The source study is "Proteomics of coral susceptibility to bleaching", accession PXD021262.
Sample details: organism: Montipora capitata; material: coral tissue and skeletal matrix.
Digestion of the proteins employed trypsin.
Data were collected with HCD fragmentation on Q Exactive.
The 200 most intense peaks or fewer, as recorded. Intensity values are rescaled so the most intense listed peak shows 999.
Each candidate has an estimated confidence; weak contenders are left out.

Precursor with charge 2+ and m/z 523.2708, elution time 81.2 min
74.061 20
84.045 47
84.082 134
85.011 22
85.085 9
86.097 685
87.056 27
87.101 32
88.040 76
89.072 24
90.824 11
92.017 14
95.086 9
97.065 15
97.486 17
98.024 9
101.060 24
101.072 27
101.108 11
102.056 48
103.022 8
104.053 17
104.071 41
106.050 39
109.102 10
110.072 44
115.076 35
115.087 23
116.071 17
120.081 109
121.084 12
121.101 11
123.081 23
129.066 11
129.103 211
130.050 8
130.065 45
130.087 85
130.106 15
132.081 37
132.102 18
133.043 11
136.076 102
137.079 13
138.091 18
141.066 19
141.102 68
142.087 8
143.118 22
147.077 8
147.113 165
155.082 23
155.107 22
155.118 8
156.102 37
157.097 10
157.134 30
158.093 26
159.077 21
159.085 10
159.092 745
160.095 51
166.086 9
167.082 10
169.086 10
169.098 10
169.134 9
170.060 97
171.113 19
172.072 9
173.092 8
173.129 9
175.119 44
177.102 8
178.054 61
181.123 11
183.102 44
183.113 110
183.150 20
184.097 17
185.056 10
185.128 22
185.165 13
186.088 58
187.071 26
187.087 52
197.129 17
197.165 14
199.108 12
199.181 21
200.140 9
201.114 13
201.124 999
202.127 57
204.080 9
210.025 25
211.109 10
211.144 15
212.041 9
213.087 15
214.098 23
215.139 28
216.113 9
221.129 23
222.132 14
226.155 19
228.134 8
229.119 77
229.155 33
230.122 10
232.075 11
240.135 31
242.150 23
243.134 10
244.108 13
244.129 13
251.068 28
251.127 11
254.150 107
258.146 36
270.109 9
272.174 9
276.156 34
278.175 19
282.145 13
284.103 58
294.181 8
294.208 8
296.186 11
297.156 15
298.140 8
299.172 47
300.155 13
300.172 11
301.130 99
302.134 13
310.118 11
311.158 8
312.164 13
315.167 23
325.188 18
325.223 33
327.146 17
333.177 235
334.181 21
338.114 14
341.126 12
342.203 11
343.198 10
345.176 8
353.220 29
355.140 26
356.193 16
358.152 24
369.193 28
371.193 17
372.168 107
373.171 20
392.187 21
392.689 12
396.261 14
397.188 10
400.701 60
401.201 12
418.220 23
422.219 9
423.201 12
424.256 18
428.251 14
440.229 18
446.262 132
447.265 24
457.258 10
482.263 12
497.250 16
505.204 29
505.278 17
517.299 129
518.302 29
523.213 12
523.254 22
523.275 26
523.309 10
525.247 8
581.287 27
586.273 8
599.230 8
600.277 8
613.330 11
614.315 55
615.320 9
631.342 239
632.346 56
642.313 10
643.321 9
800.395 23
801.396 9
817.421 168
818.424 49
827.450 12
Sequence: DLWNALGEK [0.99]
Modified residues: none | Molecular formula: C47H72N12O15 | Explained intensity: 65% | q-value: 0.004 | Precursor neutral mass: 1044.527 Da | Stretches of unproven order: D1-L2
Annotation: 201.124 -> a(2), 159.092 -> immonium W, 86.097 -> immonium L/I, 631.342 -> y(6), 333.177 -> y(3), 129.103 -> y(1)-18, 817.421 -> y(7), 147.113 -> y(1), 84.082 -> immonium K-17, 446.262 -> y(4), 517.299 -> y(5), 372.168 -> internal WNA, 301.130 -> internal WN, 130.087 -> y(1)-17, 229.119 -> b(2), 88.040 -> a(1), 400.701 -> y(7)-17^2+, 186.088 -> internal NA, 202.127 -> a(2) M+1, 632.346 -> y(6) M+1, 614.315 -> y(6)-17, 160.095 -> immonium W M+1, 818.424 -> y(7) M+1, 102.056 -> immonium E, 299.172 -> internal NAL, 84.045 -> immonium E-18, 258.146 -> y(2)-18, 276.156 -> y(2), 87.101 -> immonium L/I M+1, 157.134 -> internal AL-28, 518.302 -> y(5) M+1, 87.056 -> immonium N, 158.093 -> internal NA-28, 187.071 -> internal GE, 447.265 -> y(4) M+1, 242.150 -> internal ALG, 800.395 -> y(7)-17, 315.167 -> y(3)-18, 185.128 -> internal AL, 143.118 -> internal LG-28, 334.181 -> y(3) M+1, 159.077 -> internal GE-28, 373.171 -> internal WNA M+1, 171.113 -> internal LG, 371.193 -> internal ALGE, 356.193 -> internal NALG, 428.251 -> y(4)-18, 300.155 -> internal LGE, 282.145 -> internal LGE-18, 302.134 -> internal WN M+1, 401.201 -> y(7)-17^2+ M+1, 300.172 -> internal LW, 613.330 -> y(6)-18, 101.108 -> immonium K, 397.188 -> b(3)-18, 211.109 -> b(2)-18, 230.122 -> b(2) M+1, 272.174 -> internal LW-28, 615.320 -> y(6)-17 M+1, 85.085 -> immonium K-17 M+1, 801.396 -> y(7)-17 M+1, 600.277 -> b(5)